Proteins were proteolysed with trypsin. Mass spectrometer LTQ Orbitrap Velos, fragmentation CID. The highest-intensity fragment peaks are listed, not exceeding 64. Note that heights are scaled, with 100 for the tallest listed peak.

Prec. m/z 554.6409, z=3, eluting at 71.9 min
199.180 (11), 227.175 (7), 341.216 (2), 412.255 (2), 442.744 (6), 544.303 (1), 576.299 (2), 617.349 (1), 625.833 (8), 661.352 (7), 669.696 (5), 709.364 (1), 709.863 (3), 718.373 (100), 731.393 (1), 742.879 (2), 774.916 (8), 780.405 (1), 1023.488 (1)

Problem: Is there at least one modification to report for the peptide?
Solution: Yes, the following: deamidation on Q13.

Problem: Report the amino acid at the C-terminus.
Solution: It is lysine (K).

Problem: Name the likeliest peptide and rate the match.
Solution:
1) IINAVKEYNDLLQ(+0.98)K, probability 90%

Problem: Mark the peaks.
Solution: 199.18: a2; 227.18: b2; 341.22: b3; 412.26: b4; 576.30: y9++; 617.35: y5; 625.83: y10++; 661.35: y11++; 709.36: y12-H2O++; 709.86: y12-NH3++; 718.37: y12++; 731.39: y6; 774.92: y13++; 1023.49: y8

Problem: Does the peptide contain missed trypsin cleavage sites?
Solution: The peptide has 1, after K6.

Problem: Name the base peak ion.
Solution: m/z 718.373 is due to y12++, that is, the last 12 residues (NAVKEYNDLLQK), charge 2+.

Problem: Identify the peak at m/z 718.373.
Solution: The annotation at m/z 718.373 is y12++, which stands for the last 12 residues (NAVKEYNDLLQK), charge 2+.

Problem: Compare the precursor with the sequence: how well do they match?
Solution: The error is -1.6 ppm relative to the theoretical m/z of 554.6418.